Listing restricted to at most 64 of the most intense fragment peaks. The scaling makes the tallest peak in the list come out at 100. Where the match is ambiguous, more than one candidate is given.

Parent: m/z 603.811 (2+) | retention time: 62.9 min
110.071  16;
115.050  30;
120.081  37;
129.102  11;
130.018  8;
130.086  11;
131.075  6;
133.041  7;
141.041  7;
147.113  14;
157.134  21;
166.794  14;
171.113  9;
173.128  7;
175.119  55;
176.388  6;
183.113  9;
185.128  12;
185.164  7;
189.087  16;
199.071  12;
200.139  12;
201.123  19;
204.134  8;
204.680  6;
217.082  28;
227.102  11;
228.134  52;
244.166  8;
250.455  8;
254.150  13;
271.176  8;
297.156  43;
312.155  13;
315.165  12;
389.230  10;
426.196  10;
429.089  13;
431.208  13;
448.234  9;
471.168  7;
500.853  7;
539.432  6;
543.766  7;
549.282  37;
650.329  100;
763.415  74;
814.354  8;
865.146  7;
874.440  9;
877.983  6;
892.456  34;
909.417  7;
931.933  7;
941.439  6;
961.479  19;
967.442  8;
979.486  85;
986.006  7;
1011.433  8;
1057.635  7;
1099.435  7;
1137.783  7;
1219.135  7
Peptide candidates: {"(+43.01)-ALSELTTC(+57.02)LR": "99%"}
Modifications: carbamylation on the N-terminus and carbamidomethylation on C8 | Elemental formula: C49H87N15O18S | Intensity explained: 64% | Cleavages seen: 8 of 9 | Neutral mass: 1205.607 Da | Order not shown by the fragments: C8-L9
Fragment ions:
110.071  16 (none);
115.050  30 (b1);
120.081  37 (none);
129.102  11 (none);
130.018  8 (none);
130.086  11 (none);
131.075  6 (none);
133.041  7 (none);
141.041  7 (none);
147.113  14 (none);
157.134  21 (none);
166.794  14 (none);
171.113  9 (none);
173.128  7 (int. LS-28);
175.119  55 (y1);
176.388  6 (none);
183.113  9 (int. LS-18);
185.128  12 (none);
185.164  7 (none);
189.087  16 (int. SE-28);
199.071  12 (int. SE-18);
200.139  12 (a2);
201.123  19 (int. LS);
204.134  8 (none);
204.680  6 (none);
217.082  28 (int. SE);
227.102  11 (none);
228.134  52 (b2);
244.166  8 (none);
250.455  8 (none);
254.150  13 (none);
271.176  8 (y2-17);
297.156  43 (b3-18);
312.155  13 (none);
315.165  12 (b3);
389.230  10 (none);
426.196  10 (b4-18);
429.089  13 (none);
431.208  13 (y3-17);
448.234  9 (y3);
471.168  7 (none);
500.853  7 (none);
539.432  6 (none);
543.766  7 (none);
549.282  37 (y4);
650.329  100 (y5);
763.415  74 (y6);
814.354  8 (none);
865.146  7 (none);
874.440  9 (y7-18);
877.983  6 (none);
892.456  34 (y7);
909.417  7 (none);
931.933  7 (none);
941.439  6 (none);
961.479  19 (y8-18);
967.442  8 (none);
979.486  85 (y8);
986.006  7 (none);
1011.433  8 (none);
1057.635  7 (none);
1099.435  7 (none);
1137.783  7 (none);
1219.135  7 (none)

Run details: Sample: Homo sapiens. The protein sample was treated with trypsin for digestion. Tandem mass spectra were obtained by HCD.